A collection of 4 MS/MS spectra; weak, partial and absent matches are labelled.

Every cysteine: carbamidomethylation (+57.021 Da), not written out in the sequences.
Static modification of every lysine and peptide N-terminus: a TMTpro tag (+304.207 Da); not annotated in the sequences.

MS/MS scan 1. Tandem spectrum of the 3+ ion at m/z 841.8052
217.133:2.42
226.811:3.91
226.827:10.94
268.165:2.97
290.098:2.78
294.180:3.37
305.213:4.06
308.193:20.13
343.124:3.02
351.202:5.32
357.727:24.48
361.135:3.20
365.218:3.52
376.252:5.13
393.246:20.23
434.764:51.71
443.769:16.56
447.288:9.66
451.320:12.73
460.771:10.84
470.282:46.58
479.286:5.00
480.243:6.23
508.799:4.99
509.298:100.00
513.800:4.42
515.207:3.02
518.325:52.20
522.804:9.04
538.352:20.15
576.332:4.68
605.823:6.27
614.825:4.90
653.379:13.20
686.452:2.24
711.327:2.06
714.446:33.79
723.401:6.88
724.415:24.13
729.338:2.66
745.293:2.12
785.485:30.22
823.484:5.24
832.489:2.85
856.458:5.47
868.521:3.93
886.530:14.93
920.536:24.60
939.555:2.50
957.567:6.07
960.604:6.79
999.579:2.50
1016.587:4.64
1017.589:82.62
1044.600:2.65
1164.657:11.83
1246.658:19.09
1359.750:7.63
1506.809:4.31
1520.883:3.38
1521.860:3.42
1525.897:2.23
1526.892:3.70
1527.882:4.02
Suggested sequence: AAAPVATASSDIFPPVADSK 0.99
Chemical formula: C101[13C]14H185N23[15N]4O35 | Explained intensity: 64% | Source protein: Dihydrolipoamide acetyltransferase component of pyruvate dehydrogenase complex (pdhC, Q6MPR6) | Taxon: Bdellovibrio bacteriovorus | Order taken from the database: P4-V5, S10-D11
Explained peaks: {"y1": 451.320, "y2": 538.352, "y3": 653.379, "y4": 724.415, "y5": 823.484, "y6": 920.536, "y6 2+": 460.771, "y7": 1017.589, "y7 2+": 509.298, "y8": 1164.657, "b1": 376.252, "b2": 447.288, "b3": 518.325, "b5": 714.446, "b6": 785.485, "b7": 886.530, "b8": 957.567, "b9": 1044.600, "b11": 1246.658, "b12": 1359.750, "b13": 1506.809, "y7-H2O": 999.579, "b7-H2O": 868.521, "b8-H2O": 939.555, "a5": 686.452, "APV internal": 268.165, "SSD internal": 290.098, "PPV internal": 294.180, "ASSD internal": 361.135, "PPVA internal": 365.218, "PPVAD internal": 480.243, "tag ion": 305.213}

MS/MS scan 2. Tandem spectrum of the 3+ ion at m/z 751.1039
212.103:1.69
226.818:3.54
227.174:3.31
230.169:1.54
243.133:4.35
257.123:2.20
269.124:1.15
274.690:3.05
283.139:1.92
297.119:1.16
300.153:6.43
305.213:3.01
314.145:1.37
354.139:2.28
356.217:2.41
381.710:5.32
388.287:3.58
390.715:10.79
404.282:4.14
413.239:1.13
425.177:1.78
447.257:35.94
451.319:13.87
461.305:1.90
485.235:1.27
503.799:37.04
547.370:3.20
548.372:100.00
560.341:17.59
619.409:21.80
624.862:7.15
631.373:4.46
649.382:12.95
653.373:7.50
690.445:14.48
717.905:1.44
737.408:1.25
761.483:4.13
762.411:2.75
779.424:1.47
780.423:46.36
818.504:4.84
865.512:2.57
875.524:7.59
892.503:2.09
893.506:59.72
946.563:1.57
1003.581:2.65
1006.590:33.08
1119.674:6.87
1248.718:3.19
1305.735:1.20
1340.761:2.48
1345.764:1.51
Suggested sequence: VGSTMIILEGAGGAAAPK 0.99
Chemical formula: C87[13C]14H173N21[15N]4O29S | Explained intensity: 71% | Source protein: Dihydrolipoamide acetyltransferase component of pyruvate dehydrogenase complex (pdhC, Q6MPR6) | Taxon: Bdellovibrio bacteriovorus | Order taken from the database: S3-T4
Explained peaks: {"y1": 451.319, "y2": 548.372, "y2 2+": 274.690, "y3": 619.409, "y4": 690.445, "y5": 761.483, "y6": 818.504, "y7": 875.524, "y8": 946.563, "y9": 1003.581, "b1": 404.282, "b2": 461.305, "b4": 649.382, "b5": 780.423, "b6": 893.506, "b7": 1006.590, "b8": 1119.674, "b9": 1248.718, "b10": 1305.735, "b4-H2O": 631.373, "b5-H2O": 762.411, "a6": 865.512, "II internal": 227.174, "LE internal": 243.133, "AGGA internal": 257.123, "LEG internal": 300.153, "ILE internal": 356.217, "ILEG internal": 413.239, "tag ion": 305.213}

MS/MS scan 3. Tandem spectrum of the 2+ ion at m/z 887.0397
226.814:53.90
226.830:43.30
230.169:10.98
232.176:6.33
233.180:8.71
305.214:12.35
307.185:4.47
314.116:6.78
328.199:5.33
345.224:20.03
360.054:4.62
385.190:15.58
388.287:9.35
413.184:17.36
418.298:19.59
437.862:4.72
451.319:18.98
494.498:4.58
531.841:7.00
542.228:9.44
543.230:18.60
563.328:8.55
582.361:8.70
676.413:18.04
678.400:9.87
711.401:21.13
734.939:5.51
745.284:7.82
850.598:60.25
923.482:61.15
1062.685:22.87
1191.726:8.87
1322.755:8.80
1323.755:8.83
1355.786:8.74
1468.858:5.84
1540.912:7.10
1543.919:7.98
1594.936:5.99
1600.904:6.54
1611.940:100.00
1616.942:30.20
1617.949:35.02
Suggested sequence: LKPDEMK 0.99
Chemical formula: C61[13C]21H140N12[15N]6O21S | Explained intensity: 36% | Source protein: Dihydrolipoamide acetyltransferase component of pyruvate dehydrogenase complex (pdhC, Q6MPR6) | Taxon: Bdellovibrio bacteriovorus | Order taken from the database: P3-D4
Explained peaks: {"y1": 451.319, "y2": 582.361, "y3": 711.401, "y5": 923.482, "y6": 1355.786, "y6 2+": 678.400, "b1": 418.298, "b2": 850.598, "b4": 1062.685, "b4 2+": 531.841, "b5": 1191.726, "b6": 1322.755, "tag ion": 305.214, "b6 M+1": 1323.755}

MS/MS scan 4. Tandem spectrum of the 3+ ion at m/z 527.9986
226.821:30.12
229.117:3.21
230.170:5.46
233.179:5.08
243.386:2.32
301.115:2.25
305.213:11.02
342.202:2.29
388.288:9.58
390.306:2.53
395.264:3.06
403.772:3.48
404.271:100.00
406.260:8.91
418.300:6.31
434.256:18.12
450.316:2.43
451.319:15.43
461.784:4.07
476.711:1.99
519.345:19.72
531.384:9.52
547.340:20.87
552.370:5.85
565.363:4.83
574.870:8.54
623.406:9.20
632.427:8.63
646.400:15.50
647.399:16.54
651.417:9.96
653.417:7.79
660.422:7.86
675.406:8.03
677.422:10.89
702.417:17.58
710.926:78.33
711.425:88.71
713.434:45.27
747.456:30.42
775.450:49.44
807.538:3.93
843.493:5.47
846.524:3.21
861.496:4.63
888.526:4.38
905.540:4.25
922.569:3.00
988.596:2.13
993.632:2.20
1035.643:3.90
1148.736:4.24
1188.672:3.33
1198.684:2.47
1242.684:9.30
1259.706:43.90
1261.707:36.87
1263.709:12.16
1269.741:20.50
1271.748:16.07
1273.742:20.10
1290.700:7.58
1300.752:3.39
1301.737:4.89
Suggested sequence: EILDLSKR 0.60; else EIIDLSKR 0.35
The sequence fits with Ile and with Leu.
Explained peaks, taking the likeliest candidate: {"y4": 807.538, "y4 2+": 404.271, "y5": 922.569, "y5 2+": 461.784, "y6": 1035.643, "y7": 1148.736, "y7 2+": 574.870, "b1": 434.256, "b2": 547.340, "b3": 660.422, "b4": 775.450, "b5": 888.526, "y3-NH3": 677.422, "y4-H2O 2+": 395.264, "y5-NH3": 905.540, "a1": 406.260, "a2": 519.345, "a3": 632.427, "a4": 747.456, "ILD internal": 342.202, "tag ion": 305.213}

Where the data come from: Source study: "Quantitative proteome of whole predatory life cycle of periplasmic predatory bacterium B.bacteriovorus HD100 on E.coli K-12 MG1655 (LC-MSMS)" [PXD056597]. Sample species: Bdellovibrio bacteriovorus HD100. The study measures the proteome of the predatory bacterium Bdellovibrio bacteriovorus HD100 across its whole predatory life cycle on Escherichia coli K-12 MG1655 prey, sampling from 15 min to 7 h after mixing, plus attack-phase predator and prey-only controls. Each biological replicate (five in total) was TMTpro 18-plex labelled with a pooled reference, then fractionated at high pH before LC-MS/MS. Digest: trypsin. MS used: Orbitrap Fusion Lumos.